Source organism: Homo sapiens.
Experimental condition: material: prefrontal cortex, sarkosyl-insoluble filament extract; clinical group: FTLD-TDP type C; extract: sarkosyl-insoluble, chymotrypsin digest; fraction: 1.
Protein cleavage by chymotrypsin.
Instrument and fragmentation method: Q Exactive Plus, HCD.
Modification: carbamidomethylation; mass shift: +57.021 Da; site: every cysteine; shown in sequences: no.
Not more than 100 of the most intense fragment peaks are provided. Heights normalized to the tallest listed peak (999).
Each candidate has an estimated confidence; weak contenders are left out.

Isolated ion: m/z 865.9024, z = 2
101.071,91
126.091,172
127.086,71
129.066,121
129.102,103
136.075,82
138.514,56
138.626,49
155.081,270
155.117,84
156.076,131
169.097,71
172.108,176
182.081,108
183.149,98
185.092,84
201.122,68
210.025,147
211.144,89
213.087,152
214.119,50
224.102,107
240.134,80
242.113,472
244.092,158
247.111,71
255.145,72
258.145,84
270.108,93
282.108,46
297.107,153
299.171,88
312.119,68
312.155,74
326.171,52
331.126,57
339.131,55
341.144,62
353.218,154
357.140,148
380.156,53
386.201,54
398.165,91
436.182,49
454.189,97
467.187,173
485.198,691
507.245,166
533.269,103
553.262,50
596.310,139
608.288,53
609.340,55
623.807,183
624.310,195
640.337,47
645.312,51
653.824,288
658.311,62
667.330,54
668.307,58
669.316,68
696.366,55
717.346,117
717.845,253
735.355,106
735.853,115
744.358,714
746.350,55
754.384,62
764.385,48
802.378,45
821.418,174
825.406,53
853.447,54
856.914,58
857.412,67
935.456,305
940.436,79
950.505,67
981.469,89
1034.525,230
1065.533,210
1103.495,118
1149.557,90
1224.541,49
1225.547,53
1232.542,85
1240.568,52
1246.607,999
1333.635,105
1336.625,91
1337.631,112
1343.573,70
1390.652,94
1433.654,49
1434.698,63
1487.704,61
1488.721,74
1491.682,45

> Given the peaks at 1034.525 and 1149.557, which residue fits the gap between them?
Gap 115.032: aspartate (D), residue mass 115.027.

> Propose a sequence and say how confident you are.
GADPGSPDVNGRTPIDY
Est. probability: 99%

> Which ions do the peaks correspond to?
ion	m/z
a2	101.071
int. PG-CO	127.086
b2	129.066
imm(Y)	136.075
int. PG	155.081
y1	182.081
int. PI-CO	183.149
int. SP	185.092
int. PI	211.144
int. DP	213.087
int. VN	214.119
int. PGS-H2O	224.102
int. PGS	242.113
b3	244.092
int. DPG	270.108
y2	297.107
int. PDV	312.155
int. PID	326.171
b4	341.144
int. DPGS	357.140
b5-H2O	380.156
b5	398.165
int. PGSPD	454.189
b6-H2O	467.187
b6	485.198
y4	507.245
b12-H2O++	553.262
y5	608.288
y11++	623.807
y11++ M+1	624.310
y12-H2O++	658.311
y12++	667.330
b15++	717.845
y14-H2O++	735.355
y14-NH3++	735.853
y14++	744.358
y6	764.385
y7	821.418
y8	935.456
y9	1034.525
y10	1149.557
b13	1224.541
b13 M+1	1225.547
y11	1246.607
y12	1333.635
y13	1390.652
b15	1434.698
y14	1487.704

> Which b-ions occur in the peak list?
b2, b3, b4, b5, b6, b13 and b15.

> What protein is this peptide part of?
ARF GTPase-activating protein GIT1 (GIT1, Q9Y2X7), residues 190 to 206.

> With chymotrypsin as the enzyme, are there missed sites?
None present.

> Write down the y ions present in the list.
y1, y2, y4, y5, y6, y7, y8, y9, y10, y11, y12, y13 and y14.